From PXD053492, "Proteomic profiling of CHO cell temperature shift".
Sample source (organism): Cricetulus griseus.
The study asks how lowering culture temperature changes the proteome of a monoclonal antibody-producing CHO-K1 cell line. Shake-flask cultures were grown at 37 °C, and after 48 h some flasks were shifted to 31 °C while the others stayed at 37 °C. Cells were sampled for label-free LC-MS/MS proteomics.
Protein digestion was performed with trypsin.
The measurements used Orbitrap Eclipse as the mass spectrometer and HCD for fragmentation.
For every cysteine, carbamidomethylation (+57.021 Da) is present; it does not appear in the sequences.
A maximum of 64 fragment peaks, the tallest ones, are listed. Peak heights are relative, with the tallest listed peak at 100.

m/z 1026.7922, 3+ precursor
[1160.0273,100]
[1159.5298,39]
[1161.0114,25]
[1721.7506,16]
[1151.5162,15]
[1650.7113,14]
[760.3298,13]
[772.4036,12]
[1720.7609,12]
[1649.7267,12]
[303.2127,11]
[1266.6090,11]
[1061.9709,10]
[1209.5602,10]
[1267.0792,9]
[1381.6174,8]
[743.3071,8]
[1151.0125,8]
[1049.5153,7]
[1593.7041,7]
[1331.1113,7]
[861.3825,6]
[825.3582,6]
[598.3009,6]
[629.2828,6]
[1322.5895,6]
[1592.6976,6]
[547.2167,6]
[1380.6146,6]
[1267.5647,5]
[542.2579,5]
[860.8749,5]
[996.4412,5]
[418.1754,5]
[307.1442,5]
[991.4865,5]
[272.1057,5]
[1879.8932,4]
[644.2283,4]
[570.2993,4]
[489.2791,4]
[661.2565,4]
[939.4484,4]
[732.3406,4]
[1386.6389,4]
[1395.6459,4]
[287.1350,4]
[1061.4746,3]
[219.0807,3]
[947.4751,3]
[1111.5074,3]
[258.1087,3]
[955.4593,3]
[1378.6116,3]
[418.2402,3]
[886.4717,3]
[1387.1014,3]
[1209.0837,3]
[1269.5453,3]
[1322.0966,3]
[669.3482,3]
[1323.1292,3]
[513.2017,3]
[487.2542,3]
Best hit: MSAQENVPVMN[Deamidated]GVAGPDSEDYNPWADRK
Certainty: 95%
Other possibilities: none
Modified residues: deamidation on N11 | Calculated monoisotopic mass: 3077.3495 Da | Precursor mass error: +1.7 ppm | Matched intensity: 65% | Precursor neutral mass: 3077.355 Da
Fragment matches: 1160.03 -> y21^2, 1721.75 -> y15 M+1, 1151.52 -> y21-17^2, 760.33 -> b7, 772.40 -> y6, 1720.76 -> y15, 1649.73 -> y14, 303.21 -> y2, 1061.97 -> y19^2, 1209.56 -> y22^2, 1381.62 -> y11 M+1, 743.31 -> b7-17, 1151.01 -> y21-18^2, 1049.52 -> y8, 1593.70 -> y13 M+1, 1331.11 -> y24^2, 861.38 -> y15^2 M+1, 825.36 -> y14^2, 1322.59 -> y24-17^2, 1592.70 -> y13, 547.22 -> b5, 1380.61 -> y11, 860.87 -> y15^2, 996.44 -> y18^2, 418.18 -> b4, 272.11 -> b3-18, 644.23 -> b6-17, 489.28 -> y4, 661.26 -> b6, 1386.64 -> y25-17^2, 287.14 -> internal-SAQ, 219.08 -> b2, 1111.51 -> y20^2, 258.11 -> internal-QE, 418.24 -> y3, 1322.10 -> y24-18^2